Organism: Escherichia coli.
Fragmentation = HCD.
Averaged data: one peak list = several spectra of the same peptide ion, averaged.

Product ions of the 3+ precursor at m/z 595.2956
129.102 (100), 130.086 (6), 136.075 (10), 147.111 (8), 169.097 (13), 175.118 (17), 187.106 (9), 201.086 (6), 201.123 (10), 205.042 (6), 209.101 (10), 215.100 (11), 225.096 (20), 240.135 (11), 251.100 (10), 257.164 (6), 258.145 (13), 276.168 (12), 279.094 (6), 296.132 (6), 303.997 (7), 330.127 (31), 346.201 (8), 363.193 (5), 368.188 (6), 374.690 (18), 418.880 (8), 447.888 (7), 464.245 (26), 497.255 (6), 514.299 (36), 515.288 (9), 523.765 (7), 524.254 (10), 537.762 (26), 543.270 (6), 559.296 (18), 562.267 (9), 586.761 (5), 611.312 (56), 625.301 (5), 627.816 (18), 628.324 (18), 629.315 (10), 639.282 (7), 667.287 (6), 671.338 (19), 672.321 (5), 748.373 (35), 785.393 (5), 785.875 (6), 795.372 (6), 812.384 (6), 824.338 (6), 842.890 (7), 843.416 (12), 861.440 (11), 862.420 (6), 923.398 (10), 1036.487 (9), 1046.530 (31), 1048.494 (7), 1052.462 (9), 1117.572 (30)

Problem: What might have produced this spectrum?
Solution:
1. VDDLSHAGQIHFTSTR (99%)

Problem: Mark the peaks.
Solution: 175.12 y1; 187.11 a2; 201.12 internal LS; 209.10 internal HA; 215.10 b2; 225.10 internal SH; 258.15 y2-18; 276.17 y2; 296.13 internal SHA; 330.13 b3; 363.19 y3; 374.69 y6(2+); 464.25 y4; 523.77 y9(2+); 559.30 y10(2+); 562.27 y15(3+); 611.31 y5; 627.82 y11(2+); 628.32 y11(2+) isotope; 667.29 b6; 671.34 y12(2+); 748.37 y6; 785.39 y14(2+); 795.37 b8; 842.89 y15(2+); 843.42 y7-18; 861.44 y7; 923.40 b9; 1036.49 b10; 1046.53 y9; 1117.57 y10